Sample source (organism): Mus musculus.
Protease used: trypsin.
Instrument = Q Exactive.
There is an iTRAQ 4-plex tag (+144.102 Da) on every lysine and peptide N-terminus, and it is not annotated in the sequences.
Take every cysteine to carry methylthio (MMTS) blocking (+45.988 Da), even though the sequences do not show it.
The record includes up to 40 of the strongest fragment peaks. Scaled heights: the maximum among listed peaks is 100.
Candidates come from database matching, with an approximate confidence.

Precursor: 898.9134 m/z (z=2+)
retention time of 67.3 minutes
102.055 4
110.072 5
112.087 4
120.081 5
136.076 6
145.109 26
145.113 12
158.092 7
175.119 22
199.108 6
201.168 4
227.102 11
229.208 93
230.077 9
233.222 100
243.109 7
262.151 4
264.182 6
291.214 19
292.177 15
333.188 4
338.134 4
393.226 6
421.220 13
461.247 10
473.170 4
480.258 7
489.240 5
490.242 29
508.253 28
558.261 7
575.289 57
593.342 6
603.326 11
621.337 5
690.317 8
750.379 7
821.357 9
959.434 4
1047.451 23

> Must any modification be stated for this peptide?
Yes, list deamidation on N9.

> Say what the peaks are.
175.12 y1 +R, 262.15 y2 +S, 333.19 y3 +A, 461.25 y4 +Q, 575.29 y5 +N, 690.32 y6 +N[Deamidated], 821.36 y7 +M, 1047.45 y9 +PE, 292.18 b1 +F, 421.22 b2 +E, 508.25 b3 +S, 621.34 b4 +L, 750.38 b5 +E, 158.09 y1-NH3, 558.26 y5-NH3, 490.24 b3-H2O, 603.33 b4-H2O, 264.18 a1, 393.23 a2, 480.26 a3, 593.34 a4, 199.11 int(EP-CO), 227.10 int(EP), 230.08 int(N[Deamidated]N), 243.11 int(NQ), 473.17 int(PEMN[Deamidated]), 102.06 immonium E, 112.09 immonium R-NH3, 120.08 immonium F, 145.11 whole tag

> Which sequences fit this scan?
FESLEPEMN[Deamidated]NQASR [firm, 99%]